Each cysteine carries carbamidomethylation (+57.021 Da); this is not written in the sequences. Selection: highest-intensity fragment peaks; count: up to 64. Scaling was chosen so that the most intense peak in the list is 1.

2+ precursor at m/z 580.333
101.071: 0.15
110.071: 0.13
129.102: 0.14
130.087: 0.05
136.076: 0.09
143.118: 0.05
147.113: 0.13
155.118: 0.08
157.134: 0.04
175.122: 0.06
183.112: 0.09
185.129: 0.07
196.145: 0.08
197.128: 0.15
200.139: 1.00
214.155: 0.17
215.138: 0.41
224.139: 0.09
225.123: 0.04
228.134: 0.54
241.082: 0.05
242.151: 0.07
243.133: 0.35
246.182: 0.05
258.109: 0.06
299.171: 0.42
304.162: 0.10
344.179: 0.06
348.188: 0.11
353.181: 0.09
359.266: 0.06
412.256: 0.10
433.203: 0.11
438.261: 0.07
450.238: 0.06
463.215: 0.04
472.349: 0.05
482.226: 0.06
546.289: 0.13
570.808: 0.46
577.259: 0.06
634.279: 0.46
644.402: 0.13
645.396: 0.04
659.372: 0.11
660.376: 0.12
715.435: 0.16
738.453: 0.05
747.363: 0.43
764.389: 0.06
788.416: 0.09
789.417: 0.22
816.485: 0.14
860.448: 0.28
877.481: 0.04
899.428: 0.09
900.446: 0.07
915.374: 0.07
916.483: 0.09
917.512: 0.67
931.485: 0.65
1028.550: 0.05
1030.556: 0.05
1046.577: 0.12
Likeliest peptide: IETTAGDIIVK
How sure: secure, 99%
Mods: none | Chemical formula: C51H90N12O18 | Calculated monoisotopic mass: 1158.6496 Da | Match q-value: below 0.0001 | Measured neutral mass: 1158.651 Da | Order not shown by the fragments: G6-D7
Assignments: 129.10 y1-H2O, 130.09 y1-NH3, 147.11 y1, 215.14 a2, 225.12 b2-H2O, 243.13 b2, 246.18 y2, 344.18 b3, 359.27 y3, 472.35 y4, 644.40 y6, 715.44 y7, 816.49 y8, 1028.55 y10-H2O, 1046.58 y10
Probable second peptide in the scan: NIALLGNDGSGK, 2+, precursor 579.81. Ions: 228.13 b2, 299.17 b3, 348.19 y4, 412.26 b4, 463.22 y5, 577.26 y6, 634.28 y7, 747.36 y8, 860.45 y9, 931.49 y10

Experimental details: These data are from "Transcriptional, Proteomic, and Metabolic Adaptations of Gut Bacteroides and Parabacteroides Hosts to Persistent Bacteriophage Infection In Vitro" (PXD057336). The enzyme used for digestion was trypsin. Spectra were acquired by HCD fragmentation; the instrument was Orbitrap Exploris 480.